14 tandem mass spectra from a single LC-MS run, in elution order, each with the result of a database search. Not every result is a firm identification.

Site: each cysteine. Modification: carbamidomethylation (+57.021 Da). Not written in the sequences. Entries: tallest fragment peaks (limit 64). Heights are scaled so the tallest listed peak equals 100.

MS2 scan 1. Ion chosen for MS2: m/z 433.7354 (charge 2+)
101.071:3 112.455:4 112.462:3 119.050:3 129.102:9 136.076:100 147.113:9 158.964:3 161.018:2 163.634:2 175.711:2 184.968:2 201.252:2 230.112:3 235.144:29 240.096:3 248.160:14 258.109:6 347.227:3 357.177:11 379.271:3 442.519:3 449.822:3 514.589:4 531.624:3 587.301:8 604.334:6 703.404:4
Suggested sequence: YVQEVTK
Confidence: high
Formula: C39H63N9O13
Mass error: +2.0 ppm
Precursor neutral mass: 865.456 Da
Order not shown by the fragments: Q3-E4
Explained peaks: 101.071 Q immonium, 129.102 y1-H2O, 136.076 Y immonium, 147.113 y1, 230.112 int. QE-CO, 235.144 a2, 240.096 int. QE-H2O, 248.160 y2, 258.109 int. QE, 347.227 y3, 357.177 int. VQE, 587.301 y5-NH3, 604.334 y5, 703.404 y6

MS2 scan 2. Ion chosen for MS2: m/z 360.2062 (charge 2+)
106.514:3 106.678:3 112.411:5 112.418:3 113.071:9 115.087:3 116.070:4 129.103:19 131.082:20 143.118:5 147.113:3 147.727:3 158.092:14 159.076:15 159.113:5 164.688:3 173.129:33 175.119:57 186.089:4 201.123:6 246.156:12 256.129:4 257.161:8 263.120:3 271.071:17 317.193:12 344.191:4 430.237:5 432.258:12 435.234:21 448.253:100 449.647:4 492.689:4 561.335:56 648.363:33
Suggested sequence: ASLSSVR
Confidence: moderate
Precursor neutral mass: 718.398 Da
Explained peaks: 131.082 a2, 158.092 y1-NH3, 159.076 b2, 173.129 int. SL-CO, 175.119 y1, 201.123 int. SL, 257.161 y2-NH3, 344.191 y3-NH3, 430.237 y4-H2O, 448.253 y4, 561.335 y5, 648.363 y6

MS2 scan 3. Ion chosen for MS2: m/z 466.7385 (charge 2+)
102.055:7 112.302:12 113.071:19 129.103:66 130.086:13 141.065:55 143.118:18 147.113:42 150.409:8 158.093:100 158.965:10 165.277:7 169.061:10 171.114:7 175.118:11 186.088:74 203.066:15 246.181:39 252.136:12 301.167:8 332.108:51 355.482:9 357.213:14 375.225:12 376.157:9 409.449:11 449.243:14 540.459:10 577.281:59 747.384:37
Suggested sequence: NAGISDEVK
Confidence: high
Formula: C38H65N11O16
Mass error: +1.5 ppm
Precursor neutral mass: 931.462 Da
Order not shown by the fragments: N1-A2, G3-I4, S5-D6
Explained peaks: 102.055 E immonium, 129.103 y1-H2O, 130.086 y1-NH3, 143.118 int. GI-CO, 147.113 y1, 158.093 a2, 169.061 b2-NH3, 171.114 int. GI, 186.088 b2, 203.066 int. SD, 246.181 y2, 332.108 int. SDE, 357.213 y3-H2O, 375.225 y3, 577.281 y5, 747.384 y7

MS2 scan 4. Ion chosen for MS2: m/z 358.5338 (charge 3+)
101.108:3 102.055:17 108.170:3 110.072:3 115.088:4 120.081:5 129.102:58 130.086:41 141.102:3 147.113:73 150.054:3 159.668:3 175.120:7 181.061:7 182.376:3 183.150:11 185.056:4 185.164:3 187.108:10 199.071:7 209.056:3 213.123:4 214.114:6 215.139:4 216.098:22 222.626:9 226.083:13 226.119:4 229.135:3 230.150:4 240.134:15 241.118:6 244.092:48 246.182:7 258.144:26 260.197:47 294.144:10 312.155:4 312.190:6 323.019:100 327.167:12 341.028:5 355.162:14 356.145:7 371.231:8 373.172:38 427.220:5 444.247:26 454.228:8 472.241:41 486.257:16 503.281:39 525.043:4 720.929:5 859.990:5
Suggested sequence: KEDVVNEIK
Confidence: very high
Formula: C46H80N12O17
Mass error: +2.9 ppm
Precursor neutral mass: 1072.580 Da
Order not shown by the fragments: K1-E2, N6-E7
Explained peaks: 101.108 a1, 102.055 E immonium, 129.102 y1-H2O, 130.086 y1-NH3, 147.113 y1, 216.098 int. NE-CO, 226.083 int. NE-H2O, 230.150 a2, 240.134 b2-H2O, 241.118 b2-NH3, 244.092 int. NE, 258.144 b2, 260.197 y2, 355.162 b3-H2O, 356.145 b3-NH3, 371.231 y3-H2O, 373.172 b3, 444.247 a4, 454.228 b4-H2O, 472.241 b4, 486.257 y4-NH3, 503.281 y4

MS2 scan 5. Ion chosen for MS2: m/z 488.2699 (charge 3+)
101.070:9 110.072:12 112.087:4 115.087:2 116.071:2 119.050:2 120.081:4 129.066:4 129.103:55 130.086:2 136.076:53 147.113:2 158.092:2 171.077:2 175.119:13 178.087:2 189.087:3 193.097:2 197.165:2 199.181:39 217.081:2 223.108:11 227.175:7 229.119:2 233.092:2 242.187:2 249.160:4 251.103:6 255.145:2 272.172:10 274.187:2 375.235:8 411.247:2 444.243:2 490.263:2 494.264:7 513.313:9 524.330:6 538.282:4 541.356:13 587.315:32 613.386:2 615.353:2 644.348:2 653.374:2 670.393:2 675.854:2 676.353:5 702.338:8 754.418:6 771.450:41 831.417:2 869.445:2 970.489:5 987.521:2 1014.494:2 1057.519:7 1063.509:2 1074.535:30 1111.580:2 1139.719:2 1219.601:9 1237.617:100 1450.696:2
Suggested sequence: LKIDYKDPDSLR
Confidence: high
Formula: C65H107N17O21
Mass error: +3.5 ppm
Precursor neutral mass: 1461.788 Da
Order not shown by the fragments: L1-K2, I3-K6, S10-L11
Explained peaks: 112.087 R-NH3 immonium, 136.076 Y immonium, 158.092 y1-NH3, 175.119 y1, 242.187 b2, 375.235 y3, 490.263 y4, 587.315 y5, 615.353 b5-H2O, 702.338 y6
Probably co-isolated: IIYSTDTELRPR, charge 3, m/z 488.60; its peaks: 227.175 b2, 272.172 y2, 541.356 y4, 771.450 y6, 987.521 y8, 1237.617 y10

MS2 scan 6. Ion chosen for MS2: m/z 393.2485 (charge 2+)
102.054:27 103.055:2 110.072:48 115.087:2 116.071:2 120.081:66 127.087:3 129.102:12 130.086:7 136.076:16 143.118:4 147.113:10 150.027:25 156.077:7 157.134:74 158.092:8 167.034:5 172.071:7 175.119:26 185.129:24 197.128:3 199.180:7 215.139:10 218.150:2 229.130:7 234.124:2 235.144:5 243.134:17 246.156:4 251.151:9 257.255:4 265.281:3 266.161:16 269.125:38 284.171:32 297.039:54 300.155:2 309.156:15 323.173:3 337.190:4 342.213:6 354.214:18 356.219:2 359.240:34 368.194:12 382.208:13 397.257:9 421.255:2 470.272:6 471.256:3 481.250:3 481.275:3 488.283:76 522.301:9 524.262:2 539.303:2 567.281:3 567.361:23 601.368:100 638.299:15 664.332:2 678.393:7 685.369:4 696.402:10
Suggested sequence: ALIELAR
Confidence: high
Formula: C35H64N10O10
Mass error: +2.2 ppm
Precursor neutral mass: 784.482 Da
Order not shown by the fragments: A1-L2
Explained peaks: 102.054 E immonium, 157.134 a2, 158.092 y1-NH3, 175.119 y1, 185.129 b2, 229.130 y2-NH3, 246.156 y2, 342.213 y3-NH3, 356.219 int. LIE, 359.240 y3, 470.272 y4-H2O, 471.256 y4-NH3, 488.283 y4, 601.368 y5
Probably co-isolated: VPGNIEGLIHK, charge 3, m/z 392.90; its peaks: 147.113 y1, 197.128 b2, 284.171 y2, 368.194 b4, 397.257 y3, 481.275 b5, 567.361 y5, 696.402 y6

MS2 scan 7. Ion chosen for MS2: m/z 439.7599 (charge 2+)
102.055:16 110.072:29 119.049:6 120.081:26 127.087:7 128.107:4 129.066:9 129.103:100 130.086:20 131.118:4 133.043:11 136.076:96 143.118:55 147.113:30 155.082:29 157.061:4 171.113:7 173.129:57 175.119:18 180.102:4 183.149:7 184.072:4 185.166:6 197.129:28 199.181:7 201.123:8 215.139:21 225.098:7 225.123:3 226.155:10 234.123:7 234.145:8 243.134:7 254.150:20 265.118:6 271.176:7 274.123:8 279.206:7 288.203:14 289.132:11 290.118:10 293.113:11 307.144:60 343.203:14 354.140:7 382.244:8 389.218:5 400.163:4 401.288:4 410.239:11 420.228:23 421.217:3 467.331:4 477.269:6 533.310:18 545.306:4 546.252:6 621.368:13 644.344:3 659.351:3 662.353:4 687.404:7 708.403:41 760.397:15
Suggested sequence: GISGYLLR
Confidence: moderate
Precursor neutral mass: 877.505 Da
Explained peaks: 136.076 Y immonium, 143.118 a2, 171.113 b2, 175.119 y1, 271.176 y2-NH3, 288.203 y2, 401.288 y3, 621.368 y5, 708.403 y6

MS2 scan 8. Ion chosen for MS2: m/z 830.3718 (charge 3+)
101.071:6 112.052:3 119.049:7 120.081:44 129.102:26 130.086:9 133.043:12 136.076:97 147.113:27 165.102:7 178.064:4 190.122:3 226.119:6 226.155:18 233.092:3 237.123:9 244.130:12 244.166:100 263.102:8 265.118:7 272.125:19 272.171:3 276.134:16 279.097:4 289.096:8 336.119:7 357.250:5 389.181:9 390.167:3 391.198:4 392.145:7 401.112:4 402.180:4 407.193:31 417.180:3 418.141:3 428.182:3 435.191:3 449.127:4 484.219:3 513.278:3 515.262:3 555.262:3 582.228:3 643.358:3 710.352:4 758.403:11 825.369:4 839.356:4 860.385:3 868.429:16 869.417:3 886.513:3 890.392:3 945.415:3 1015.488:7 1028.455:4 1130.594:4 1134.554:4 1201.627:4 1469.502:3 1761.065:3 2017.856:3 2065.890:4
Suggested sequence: unassigned
Precursor neutral mass: 2488.094 Da

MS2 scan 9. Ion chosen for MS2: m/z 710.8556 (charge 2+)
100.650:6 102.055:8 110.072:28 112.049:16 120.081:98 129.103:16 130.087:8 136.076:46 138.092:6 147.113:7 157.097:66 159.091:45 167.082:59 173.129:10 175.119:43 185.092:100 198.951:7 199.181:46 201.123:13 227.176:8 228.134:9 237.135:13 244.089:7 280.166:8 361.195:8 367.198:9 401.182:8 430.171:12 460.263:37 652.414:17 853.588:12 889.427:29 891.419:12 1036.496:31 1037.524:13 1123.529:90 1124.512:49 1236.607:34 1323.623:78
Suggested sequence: no confident match
Precursor neutral mass: 1419.697 Da

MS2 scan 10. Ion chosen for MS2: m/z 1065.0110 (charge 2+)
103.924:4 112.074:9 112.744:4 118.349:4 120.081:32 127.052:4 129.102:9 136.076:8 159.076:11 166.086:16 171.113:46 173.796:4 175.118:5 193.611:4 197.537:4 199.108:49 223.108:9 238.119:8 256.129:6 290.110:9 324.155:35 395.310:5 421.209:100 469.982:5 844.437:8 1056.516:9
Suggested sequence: KLESDTGIETCFIDVPTGF
Confidence: high
Formula: C94H145N21O33S
Mass error: +1.9 ppm
Precursor neutral mass: 2128.007 Da
Order not shown by the fragments: K1-I8, E9-V15
Explained peaks: 120.081 F immonium, 159.076 int. TG, 166.086 y1, 171.113 int. GI, 199.108 int. PT, 223.108 y2, 238.119 int. PTG-H2O, 256.129 int. PTG, 324.155 y3, 421.209 y4, 844.437 b8

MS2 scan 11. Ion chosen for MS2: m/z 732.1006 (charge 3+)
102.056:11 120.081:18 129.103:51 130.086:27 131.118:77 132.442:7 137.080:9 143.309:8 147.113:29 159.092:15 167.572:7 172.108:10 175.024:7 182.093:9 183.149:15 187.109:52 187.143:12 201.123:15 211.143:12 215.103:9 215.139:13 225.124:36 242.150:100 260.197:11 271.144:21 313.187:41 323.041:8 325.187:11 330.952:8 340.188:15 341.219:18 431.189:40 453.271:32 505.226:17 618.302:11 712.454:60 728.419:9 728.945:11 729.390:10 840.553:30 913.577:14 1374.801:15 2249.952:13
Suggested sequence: IQAVTNLSLDWIKPLEIIK
Confidence: high
Formula: C103H172N24O28
Mass error: +1.2 ppm
Precursor neutral mass: 2193.280 Da
Order not shown by the fragments: I1-Q2, V4-I12, P14-E16
Explained peaks: 102.056 E immonium, 129.103 y1-H2O, 130.086 y1-NH3, 147.113 y1, 159.092 W immonium, 187.143 y3²⁺, 225.124 b2-NH3, 242.150 b2, 260.197 y2, 313.187 b3, 340.188 int. PLE, 453.271 int. PLEI, 712.454 y6, 840.553 y7

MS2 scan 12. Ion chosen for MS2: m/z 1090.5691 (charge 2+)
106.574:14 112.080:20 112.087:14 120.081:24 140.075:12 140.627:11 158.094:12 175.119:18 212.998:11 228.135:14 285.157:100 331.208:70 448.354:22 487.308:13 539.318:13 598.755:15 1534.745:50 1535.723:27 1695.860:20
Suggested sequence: INGIFTPSLTSLDFDLDGVR
Confidence: low
Precursor neutral mass: 2179.124 Da
Explained peaks: 112.087 R-NH3 immonium, 120.081 F immonium, 158.094 y1-NH3, 175.119 y1, 228.135 b2, 285.157 b3, 331.208 y3, 1534.745 y14

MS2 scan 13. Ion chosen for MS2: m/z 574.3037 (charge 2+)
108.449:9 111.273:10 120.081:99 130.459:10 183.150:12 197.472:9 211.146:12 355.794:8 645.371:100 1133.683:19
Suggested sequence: no confident match
Precursor neutral mass: 1146.593 Da

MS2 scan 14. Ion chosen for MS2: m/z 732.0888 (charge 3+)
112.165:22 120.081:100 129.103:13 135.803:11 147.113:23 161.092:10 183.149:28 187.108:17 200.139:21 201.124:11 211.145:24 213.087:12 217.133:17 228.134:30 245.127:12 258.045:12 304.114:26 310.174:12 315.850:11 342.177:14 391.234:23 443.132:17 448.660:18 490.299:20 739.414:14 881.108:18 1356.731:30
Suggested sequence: NLNIESIAALNPDLILVPFK
Confidence: high
Formula: C102H168N24O29
Mass error: +1.7 ppm
Precursor neutral mass: 2193.245 Da
Order not shown by the fragments: N1-L2, I4-L16, P18-F19
Explained peaks: 120.081 F immonium, 129.103 y1-H2O, 147.113 y1, 200.139 a2, 201.124 int. SI, 213.087 int. PD, 217.133 int. PF-CO, 228.134 b2, 245.127 int. PF, 342.177 b3, 391.234 y3, 490.299 y4

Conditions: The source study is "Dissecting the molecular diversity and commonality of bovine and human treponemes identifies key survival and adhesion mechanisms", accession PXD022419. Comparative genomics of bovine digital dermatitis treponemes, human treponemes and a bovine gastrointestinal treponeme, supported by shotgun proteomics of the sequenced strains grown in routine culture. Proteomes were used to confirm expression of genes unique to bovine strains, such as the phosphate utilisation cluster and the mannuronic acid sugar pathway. Sample conditions: organism: Treponema pedis; material: cell pellet. Protease: trypsin. Recorded on Q Exactive.